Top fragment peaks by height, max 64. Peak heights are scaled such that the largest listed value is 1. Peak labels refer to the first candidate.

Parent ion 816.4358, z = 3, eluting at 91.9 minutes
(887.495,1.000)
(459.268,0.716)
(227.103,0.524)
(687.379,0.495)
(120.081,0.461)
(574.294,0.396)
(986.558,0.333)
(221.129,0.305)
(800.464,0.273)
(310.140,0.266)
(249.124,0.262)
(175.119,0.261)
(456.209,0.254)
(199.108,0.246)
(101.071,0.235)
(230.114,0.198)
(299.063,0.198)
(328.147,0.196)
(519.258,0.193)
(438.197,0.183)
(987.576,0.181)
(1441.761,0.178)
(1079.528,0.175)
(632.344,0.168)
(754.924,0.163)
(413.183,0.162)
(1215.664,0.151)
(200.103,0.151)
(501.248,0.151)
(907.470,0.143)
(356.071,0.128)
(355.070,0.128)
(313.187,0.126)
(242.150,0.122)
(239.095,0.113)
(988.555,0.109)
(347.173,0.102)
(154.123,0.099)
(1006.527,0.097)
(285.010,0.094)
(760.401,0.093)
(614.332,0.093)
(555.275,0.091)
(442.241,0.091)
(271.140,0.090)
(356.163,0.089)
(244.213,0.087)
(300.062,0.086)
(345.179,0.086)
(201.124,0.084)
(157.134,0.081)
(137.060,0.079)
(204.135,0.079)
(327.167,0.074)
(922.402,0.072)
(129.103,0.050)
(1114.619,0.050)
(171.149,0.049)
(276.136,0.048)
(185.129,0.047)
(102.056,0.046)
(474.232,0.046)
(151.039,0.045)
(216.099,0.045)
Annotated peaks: [(101.071, "immonium Q"), (102.056, "immonium E"), (120.081, "immonium F"), (157.134, "internal-AL-CO"), (175.119, "y1"), (185.129, "internal-AL"), (199.108, "internal-PE-CO"), (200.103, "internal-AQ"), (201.124, "internal-SL"), (221.129, "a2"), (227.103, "internal-PE"), (230.114, "internal-TQ"), (242.150, "internal-LQ"), (249.124, "b2"), (271.140, "internal-AQA"), (276.136, "internal-QF"), (313.187, "internal-QAL"), (347.173, "internal-FAQ"), (442.241, "y4-NH3"), (456.209, "internal-PETQ"), (459.268, "y4"), (501.248, "b5-H2O"), (519.258, "b5"), (555.275, "internal-PETQV"), (574.294, "y5"), (614.332, "b6-H2O"), (632.344, "b6"), (687.379, "y6"), (760.401, "b7"), (800.464, "y7"), (887.495, "y8"), (907.470, "b8"), (986.558, "y9"), (1006.527, "b9"), (1114.619, "y10"), (1215.664, "y11"), (1441.761, "y13")]
Top candidate: TFAQALQFVPETQVSLLDNGLR 99%
Protein match: Cytochrome b-c1 complex subunit 1, mitochondrial (UQCRC1, P31930)
Location: 37-58
Neutral mass: 2446.286 Da
Order not fixed by the main ion series: T1-F2, A3-A5, P10-E11, N19-L21

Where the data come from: Sample organism: Homo sapiens. HEPES/NP-40 lysis, reduction, alkylation, in-solution trypsin digestion, C18 desalting, SCX fractionation, Fe-IMAC phosphopeptide enrichment; EASY-nLC C18 nano-LC on a Q Exactive, positive-mode DDA top-10 HCD, 110 min gradient. Sample details: material: primary macrophages; treatment: uninfected; time: 6 h; extract: phosphopeptide enrichment (iron affinity); method: Q Exactive positive DDA top10 HCD, 110 min gradient. For these spectra the fragmentation method was HCD.